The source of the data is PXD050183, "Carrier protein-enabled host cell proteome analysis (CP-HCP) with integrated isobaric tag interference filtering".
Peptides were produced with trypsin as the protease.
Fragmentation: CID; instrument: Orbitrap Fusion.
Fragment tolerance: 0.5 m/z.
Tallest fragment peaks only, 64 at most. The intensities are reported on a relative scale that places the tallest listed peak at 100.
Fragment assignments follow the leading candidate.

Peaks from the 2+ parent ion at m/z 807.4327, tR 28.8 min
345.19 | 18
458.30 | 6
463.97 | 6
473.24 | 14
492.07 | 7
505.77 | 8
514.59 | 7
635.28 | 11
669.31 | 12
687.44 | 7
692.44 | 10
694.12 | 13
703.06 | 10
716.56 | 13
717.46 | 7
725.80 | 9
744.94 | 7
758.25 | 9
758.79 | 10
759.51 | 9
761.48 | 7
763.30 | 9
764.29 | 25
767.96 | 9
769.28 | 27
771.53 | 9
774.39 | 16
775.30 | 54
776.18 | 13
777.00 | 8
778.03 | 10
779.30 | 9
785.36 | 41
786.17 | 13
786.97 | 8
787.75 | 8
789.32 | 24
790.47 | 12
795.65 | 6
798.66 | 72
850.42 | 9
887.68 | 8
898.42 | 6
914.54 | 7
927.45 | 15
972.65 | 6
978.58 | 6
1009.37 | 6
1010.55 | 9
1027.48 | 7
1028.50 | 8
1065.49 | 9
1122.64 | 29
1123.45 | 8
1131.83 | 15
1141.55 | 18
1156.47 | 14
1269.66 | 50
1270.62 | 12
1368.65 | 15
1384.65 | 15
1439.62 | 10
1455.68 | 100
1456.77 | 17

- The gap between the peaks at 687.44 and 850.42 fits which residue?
  A gap of 162.98 fits tyrosine (Y), residue mass 163.06.

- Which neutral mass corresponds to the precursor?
  Neutral mass = 2 × (m/z − 1.00728) = 1612.851 Da.

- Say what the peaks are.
  y_4 = 458.30, y_6 +TQ = 687.44, y_7 +Y = 850.42, y_8 +Q = 978.58, y_9 +S = 1065.49, y_10 +G = 1122.64, y_11 +F = 1269.66, y_11^2 = 635.28, b_5 = 764.29, b_6 +Y = 927.45, b_7 +T = 1028.50, b_8 +Q = 1156.47, b_10 +LV = 1368.65, b_11 +A = 1439.62, b_7-H2O = 1010.55, y_3 or b_1 = 345.19, prec-H2O^2 = 798.66, y_10 isotope = 1123.45, y_11 isotope = 1270.62

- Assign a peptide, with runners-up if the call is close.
  (tmt)-DFGSQYTQLVAR (confidence 99%)